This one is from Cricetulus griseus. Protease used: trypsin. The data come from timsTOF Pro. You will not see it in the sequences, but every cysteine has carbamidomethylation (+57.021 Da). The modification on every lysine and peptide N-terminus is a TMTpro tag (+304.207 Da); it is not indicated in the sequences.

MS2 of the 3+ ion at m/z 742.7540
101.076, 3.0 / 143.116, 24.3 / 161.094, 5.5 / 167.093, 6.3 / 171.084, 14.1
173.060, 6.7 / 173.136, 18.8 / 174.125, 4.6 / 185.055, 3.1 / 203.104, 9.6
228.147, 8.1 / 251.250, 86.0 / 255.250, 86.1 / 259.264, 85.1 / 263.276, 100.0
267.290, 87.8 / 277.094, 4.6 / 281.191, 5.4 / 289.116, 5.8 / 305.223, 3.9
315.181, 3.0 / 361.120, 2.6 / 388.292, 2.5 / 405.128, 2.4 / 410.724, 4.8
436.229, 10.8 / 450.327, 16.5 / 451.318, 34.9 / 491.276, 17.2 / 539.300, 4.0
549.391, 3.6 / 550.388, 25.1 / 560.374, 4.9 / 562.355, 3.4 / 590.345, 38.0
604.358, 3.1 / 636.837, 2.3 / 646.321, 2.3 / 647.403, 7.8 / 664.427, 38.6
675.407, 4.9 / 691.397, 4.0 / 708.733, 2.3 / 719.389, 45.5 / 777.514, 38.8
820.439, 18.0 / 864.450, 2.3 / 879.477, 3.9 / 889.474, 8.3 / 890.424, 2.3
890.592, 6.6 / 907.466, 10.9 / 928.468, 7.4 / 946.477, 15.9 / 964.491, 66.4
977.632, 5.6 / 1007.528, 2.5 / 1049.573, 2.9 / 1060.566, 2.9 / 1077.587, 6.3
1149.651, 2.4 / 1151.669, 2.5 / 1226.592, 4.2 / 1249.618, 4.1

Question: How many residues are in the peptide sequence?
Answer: Residues: 16.

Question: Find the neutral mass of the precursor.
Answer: The value is 2225.240 Da, the product of (m/z − 1.00728) and 3.

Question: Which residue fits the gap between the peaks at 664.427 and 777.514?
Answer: The residue matching the gap of 113.087 is leucine or isoleucine (L/I), residue mass 113.084.

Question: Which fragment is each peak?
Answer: 451.318 y1; 491.276 b2; 550.388 y2; 562.355 a3; 590.345 b3; 647.403 y3-NH3; 664.427 y3; 691.397 a4; 719.389 b4; 777.514 y4; 820.439 b5; 879.477 a6; 890.592 y5; 907.466 b6; 946.477 b7-H2O; 964.491 b7; 977.632 y6; 1049.573 a8; 1077.587 b8; 1249.618 b10

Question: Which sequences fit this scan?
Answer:
1) GEVETSGIGDSILNVK (confidence 99%)